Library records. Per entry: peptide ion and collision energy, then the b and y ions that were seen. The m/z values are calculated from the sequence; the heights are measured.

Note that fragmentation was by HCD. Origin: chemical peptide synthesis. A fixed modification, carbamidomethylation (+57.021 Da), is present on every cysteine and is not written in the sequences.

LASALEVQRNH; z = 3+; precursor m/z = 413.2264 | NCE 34
156.077,93% <y(1)> / 185.128,100% <b(2)> / 270.120,18% <y(2)> / 272.160,43% <b(3)> /
277.643,3% <y(4)²⁺> / 327.178,27% <y(5)²⁺> / 343.198,8% <b(4)> / 391.699,26% <y(6)²⁺> /
426.221,31% <y(3)> / 448.241,42% <y(7)²⁺> / 483.759,16% <y(8)²⁺> / 527.275,18% <y(9)²⁺> /
554.279,71% <y(4)> / 562.794,8% <y(10)²⁺> / 653.348,86% <y(5)> / 782.390,94% <y(6)> /
812.451,2% <b(8)> / 895.474,33% <y(7)> / 966.512,8% <y(8)> / 1053.544,1% <y(9)>

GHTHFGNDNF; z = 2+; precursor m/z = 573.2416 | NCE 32
166.086,42% <y(1)> / 195.088,70% <b(2)> / 280.129,12% <y(2)> / 290.635,4% <b(5)²⁺> /
296.135,23% <b(3)> / 319.146,9% <b(6)²⁺> / 376.167,29% <b(7)²⁺> / 395.156,3% <y(3)> /
433.194,42% <b(4)> / 433.681,100% <b(8)²⁺> / 490.702,31% <b(9)²⁺> / 580.263,38% <b(5)> /
637.284,14% <b(6)> / 713.289,3% <y(6)> / 751.327,19% <b(7)> / 850.348,4% <y(7)> /
866.354,55% <b(8)> / 951.396,12% <y(8)> / 980.397,30% <b(9)>

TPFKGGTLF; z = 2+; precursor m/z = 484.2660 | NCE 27
166.086,84% <y(1)> / 199.108,16% <b(2)> / 279.170,12% <y(2)> / 294.661,1% <b(6)²⁺> /
345.184,3% <b(7)²⁺> / 346.176,3% <b(3)> / 380.218,1% <y(3)> / 385.216,1% <y(7)²⁺> /
401.727,9% <b(8)²⁺> / 433.742,100% <y(8)²⁺> / 474.271,4% <b(4)> / 494.261,1% <y(5)> /
531.293,1% <b(5)> / 588.314,5% <b(6)> / 622.356,10% <y(6)> / 689.362,27% <b(7)> /
769.424,38% <y(7)> / 802.446,51% <b(8)> / 866.477,12% <y(8)>

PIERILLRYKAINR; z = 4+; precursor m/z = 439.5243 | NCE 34
175.119,12% <y(1)> / 211.144,2% <b(2)> / 248.648,2% <b(4)²⁺> / 289.162,2% <y(2)> /
331.219,1% <b(8)³⁺> / 402.246,3% <y(3)> / 428.271,1% <b(10)³⁺> / 451.950,1% <b(11)³⁺> /
460.775,1% <y(7)²⁺> / 472.637,6% <y(11)³⁺> / 473.283,4% <y(4)> / 496.288,1% <b(4)> /
515.651,36% <y(12)³⁺> / 517.317,4% <y(8)²⁺> / 527.659,1% <b(13)³⁺> / 553.346,100% <y(13)³⁺> /
573.859,4% <y(9)²⁺> / 601.378,2% <y(5)> / 630.401,5% <y(10)²⁺> / 641.903,1% <b(10)²⁺> /
677.422,1% <b(11)²⁺> / 764.441,5% <y(6)>

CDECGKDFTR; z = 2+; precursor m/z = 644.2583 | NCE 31
175.119,67% <y(1)> / 276.065,76% <b(2)> / 276.167,22% <y(2)> / 405.107,49% <b(3)> /
423.235,51% <y(3)> / 442.208,29% <y(7)²⁺> / 506.729,46% <y(8)²⁺> / 538.262,52% <y(4)> /
564.243,35% <y(9)²⁺> / 723.378,100% <y(6)> / 865.281,11% <b(7)> / 883.409,69% <y(7)> /
1012.452,37% <y(8)>